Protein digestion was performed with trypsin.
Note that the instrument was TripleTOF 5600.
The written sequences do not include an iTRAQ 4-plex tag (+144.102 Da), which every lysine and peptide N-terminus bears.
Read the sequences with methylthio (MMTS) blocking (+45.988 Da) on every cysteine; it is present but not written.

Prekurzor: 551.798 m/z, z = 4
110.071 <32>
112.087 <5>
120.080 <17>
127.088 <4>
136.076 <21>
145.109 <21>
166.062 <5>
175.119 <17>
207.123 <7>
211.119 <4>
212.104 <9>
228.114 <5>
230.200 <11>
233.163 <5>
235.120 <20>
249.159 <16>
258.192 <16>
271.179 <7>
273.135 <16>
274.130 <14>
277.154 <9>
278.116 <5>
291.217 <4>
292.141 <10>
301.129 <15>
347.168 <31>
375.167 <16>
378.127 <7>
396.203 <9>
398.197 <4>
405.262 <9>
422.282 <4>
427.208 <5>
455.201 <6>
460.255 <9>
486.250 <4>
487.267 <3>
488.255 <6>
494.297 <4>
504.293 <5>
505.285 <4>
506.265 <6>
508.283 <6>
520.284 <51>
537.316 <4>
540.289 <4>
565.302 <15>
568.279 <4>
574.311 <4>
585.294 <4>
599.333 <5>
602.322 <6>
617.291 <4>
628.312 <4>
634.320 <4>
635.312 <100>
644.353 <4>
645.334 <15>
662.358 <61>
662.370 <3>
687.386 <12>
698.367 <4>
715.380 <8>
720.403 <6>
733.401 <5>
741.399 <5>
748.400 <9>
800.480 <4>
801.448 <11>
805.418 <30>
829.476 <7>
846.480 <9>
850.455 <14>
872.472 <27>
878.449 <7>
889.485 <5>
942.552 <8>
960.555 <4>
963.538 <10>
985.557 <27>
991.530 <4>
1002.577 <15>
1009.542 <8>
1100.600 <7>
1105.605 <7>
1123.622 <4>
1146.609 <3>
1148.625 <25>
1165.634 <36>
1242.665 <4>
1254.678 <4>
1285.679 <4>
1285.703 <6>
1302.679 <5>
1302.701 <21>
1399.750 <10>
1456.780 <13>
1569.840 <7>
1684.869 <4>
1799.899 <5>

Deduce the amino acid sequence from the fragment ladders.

The precursor ion at m/z 551.798 carries charge 4+, so its neutral mass is 2203.163 Da.

y ladder from the C-terminus, baseline water + proton = 19.018:
y1 175.119: +156.101 = R
y(n) 508.283: +333.164 = a gap consistent with F + W
y(n) 565.302: +57.019 = G
y(n) 662.358: +97.056 = P
y(n) 889.485: +227.127 = a gap consistent with A + R, or L/I + N, or Q + V
y(n) 1002.577: +113.092 = L/I
y(n) 1165.634: +163.057 = Y
y(n) 1302.701: +137.067 = H
y(n) 1399.750: +97.049 = P
y(n) 1456.780: +57.030 = G
y(n) 1799.899: +343.119 = residues left unassigned
From the last y ion to the whole peptide (MH+): 404.27 = a gap consistent with F + L/I, after taking off the terminal +144.10

Starting from a proton (1.007), the b series reads from the N-terminus:
b1 258.192: +257.185 = L/I with the terminal +144.10
b2 405.262: +147.070 = F
b3 520.284: +115.022 = D
b4 635.312: +115.028 = D
b5 748.400: +113.088 = L/I
b6 805.418: +57.018 = G

Combined: LFDDLGPHYL[227.127 Da]PG[333.164 Da]R. These steps give only the mass of each gap. L is written for L/I.

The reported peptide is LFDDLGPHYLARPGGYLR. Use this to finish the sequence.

- AR: calculated 227.138, observed 227.127
- GYL: calculated 333.169, observed 333.164
Its calculated mass is 2203.166 Da, and the precursor gives 2203.163.

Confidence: 99%
Peaks accounted for:
mz,ion
110.07,immonium H
112.09,immonium R-NH3
120.08,immonium F
136.08,immonium Y
145.11,whole tag
175.12,y1
207.12,int(PH-CO)
230.20,a1
235.12,int(PH)
249.16,int(YL-CO)
258.19,b1
271.18,y2-NH3
273.14,int(HY-CO)
277.15,int(YL)
292.14,int(GPH)
301.13,int(HY)
378.13,int(FDD)
405.26,b2
455.20,int(GPHY)
504.29,int(YLAR)
508.28,y4
520.28,b3
565.30,y5
617.29,b4-H2O
635.31,b4
645.33,y6-NH3
662.36,y6
720.40,a5
748.40,b5
801.45,y7-NH3
805.42,b6
872.47,y8-NH3
889.49,y8
985.56,y9-NH3
1002.58,y9
1148.63,y10-NH3
1165.63,y10
1285.68,y11-NH3
1302.70,y11
1399.75,y12
1456.78,y13
1569.84,y14
1684.87,y15
1799.90,y16